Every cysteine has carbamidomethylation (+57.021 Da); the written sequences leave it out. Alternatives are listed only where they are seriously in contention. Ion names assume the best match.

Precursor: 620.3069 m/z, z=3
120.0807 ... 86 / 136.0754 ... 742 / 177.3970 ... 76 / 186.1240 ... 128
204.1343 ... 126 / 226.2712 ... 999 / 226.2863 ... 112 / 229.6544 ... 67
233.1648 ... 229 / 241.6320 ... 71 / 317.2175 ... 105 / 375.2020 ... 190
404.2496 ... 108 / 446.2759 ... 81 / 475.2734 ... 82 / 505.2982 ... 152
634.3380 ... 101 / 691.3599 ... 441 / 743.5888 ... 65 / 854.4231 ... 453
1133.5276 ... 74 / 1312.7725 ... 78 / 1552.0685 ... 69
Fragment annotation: y2 204.1343 | y3 317.2175 | y4 404.2496 | y5 505.2982 | y6 634.3380 | y7 691.3599 | y8 854.4231 | b3 375.2020 | y2-H2O 186.1240 | a2 233.1648 | immonium F 120.0807 | immonium Y 136.0754
Match: FINVSTDEVYGETSLGK
Confidence in the match: 99%
Elemental formula: C82H127N19O30; Mass error: -0.4 ppm; Share of listed intensity explained: 62%; Protein match: NAD(P)-binding domain-containing protein (CHLRE_02g083800v5, A0A2K3E0N9); Position in protein: 138-154; Taxon: Chlamydomonas reinhardtii; Order not fixed by the main ion series: F1-N3, V4-V9, G16-K17

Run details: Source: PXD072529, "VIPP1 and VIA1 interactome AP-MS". Species in the dataset: Synechocystis sp. PCC 6803 and Chlamydomonas reinhardtii. Sample conditions: extract: co-immunoprecipitation eluate, in-gel trypsin digest. Enzymatic digestion was performed using trypsin. The technique used to fragment the peptides was HCD.